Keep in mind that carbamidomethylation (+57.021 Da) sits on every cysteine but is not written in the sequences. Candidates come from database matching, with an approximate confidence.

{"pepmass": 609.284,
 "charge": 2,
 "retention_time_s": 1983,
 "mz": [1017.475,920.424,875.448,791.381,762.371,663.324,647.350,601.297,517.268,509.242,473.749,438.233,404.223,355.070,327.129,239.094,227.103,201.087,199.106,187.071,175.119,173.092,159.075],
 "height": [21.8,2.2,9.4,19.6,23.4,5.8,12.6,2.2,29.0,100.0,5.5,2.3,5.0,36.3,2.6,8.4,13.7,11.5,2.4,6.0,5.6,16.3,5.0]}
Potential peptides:
- AEPEQCQTVR | 99%
Modified residues: only the fixed ones
Chemical formula: C48H80N16O19S
From protein: Choline / betaine / carnitine ABC transporter-substrate binding protein (cbcX, Q88R38)
Residues: 22-31
Organism: Pseudomonas putida
Measured neutral mass: 1216.553 Da
Termini: one end was not made by the enzyme
Assigned peaks: {"509.242": "y8²⁺", "1017.475": "y8", "791.381": "y6", "173.092": "a2", "227.103": "EP internal", "201.087": "b2", "663.324": "y5", "175.119": "y1", "199.106": "EP-CO internal", "920.424": "y7"}

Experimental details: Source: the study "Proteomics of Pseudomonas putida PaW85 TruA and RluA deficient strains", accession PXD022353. Source species: Pseudomonas putida KT2440. Peptides were produced with trypsin as the protease. Acquisition was done on LTQ Orbitrap XL.